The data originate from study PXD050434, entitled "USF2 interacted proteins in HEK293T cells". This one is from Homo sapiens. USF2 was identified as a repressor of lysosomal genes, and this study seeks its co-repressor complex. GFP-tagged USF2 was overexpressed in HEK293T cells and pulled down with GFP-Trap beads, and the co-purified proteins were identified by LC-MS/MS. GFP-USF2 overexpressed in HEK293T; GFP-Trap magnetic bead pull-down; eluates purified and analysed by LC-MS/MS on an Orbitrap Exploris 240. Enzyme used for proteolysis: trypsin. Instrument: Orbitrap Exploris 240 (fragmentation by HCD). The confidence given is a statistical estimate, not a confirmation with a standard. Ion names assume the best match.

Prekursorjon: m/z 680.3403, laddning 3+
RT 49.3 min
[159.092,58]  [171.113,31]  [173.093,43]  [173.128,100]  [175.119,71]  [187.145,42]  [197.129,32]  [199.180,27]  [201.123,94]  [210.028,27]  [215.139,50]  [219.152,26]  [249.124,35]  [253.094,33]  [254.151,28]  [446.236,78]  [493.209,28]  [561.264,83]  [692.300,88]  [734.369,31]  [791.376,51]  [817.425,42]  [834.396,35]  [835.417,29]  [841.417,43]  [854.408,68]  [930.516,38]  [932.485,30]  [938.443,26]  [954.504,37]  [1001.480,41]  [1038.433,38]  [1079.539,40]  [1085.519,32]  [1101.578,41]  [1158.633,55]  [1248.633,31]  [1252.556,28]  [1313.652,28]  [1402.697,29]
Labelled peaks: 175.12: y1; 446.24: y4; 493.21: FVMD internal; 561.26: y5; 692.30: y6; 791.38: y7; 841.42: b8; 938.44: y8; 954.50: b9; 1085.52: y9; 1101.58: b10; 1248.63: b11
Assignment: AALYGIHDIFFVMDAAER
Certainty: 90%
Mods: none
Molecular formula: C94H139N23O26S
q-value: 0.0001
Protein: Centriolar coiled-coil protein of 110 kDa (CCP110, O43303)
Protein positions: 865-882
Species: Homo sapiens
Measured neutral mass: 2037.999 Da
Stretches of unproven order: A1-D8, A15-E17